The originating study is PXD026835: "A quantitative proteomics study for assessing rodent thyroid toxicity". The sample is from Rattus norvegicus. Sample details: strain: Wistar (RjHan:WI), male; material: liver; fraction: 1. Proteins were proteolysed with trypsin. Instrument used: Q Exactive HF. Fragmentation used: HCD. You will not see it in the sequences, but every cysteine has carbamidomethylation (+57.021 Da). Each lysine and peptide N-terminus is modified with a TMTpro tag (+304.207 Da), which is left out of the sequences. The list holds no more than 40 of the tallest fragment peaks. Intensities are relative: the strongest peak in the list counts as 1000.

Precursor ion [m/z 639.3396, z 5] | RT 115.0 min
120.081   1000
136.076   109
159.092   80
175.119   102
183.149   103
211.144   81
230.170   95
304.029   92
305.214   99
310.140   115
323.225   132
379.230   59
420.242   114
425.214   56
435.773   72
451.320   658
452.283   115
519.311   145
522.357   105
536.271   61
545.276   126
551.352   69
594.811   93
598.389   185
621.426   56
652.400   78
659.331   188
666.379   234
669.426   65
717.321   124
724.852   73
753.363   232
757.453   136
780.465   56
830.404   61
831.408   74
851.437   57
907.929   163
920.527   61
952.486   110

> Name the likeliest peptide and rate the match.
  SSWWTHVEMGPPDPILGVTEAFK: near certain

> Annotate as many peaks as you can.
ion	m/z
y1	451.32
y2	598.39
y3	669.43
b4	851.44
b5	952.49
b6++	545.28
b7++	594.81
b8++	659.33
b9++	724.85
b10++	753.36
b13++	907.93
y3-NH3	652.40
y4-H2O	780.47
b6-H2O++	536.27
int PI-CO	183.15
int PI	211.14
int PPD	310.14
Imm-F	120.08
Imm-W	159.09
cleaved tag	305.21

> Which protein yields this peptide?
Aspartate aminotransferase, mitochondrial (Got2, P00507), residues 30 to 52 (other genes whose proteins hold it: 2).

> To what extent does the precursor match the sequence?
Compared with the calculated m/z (639.3395), the error amounts to +0.2 ppm.

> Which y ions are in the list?
y1, y2 and y3.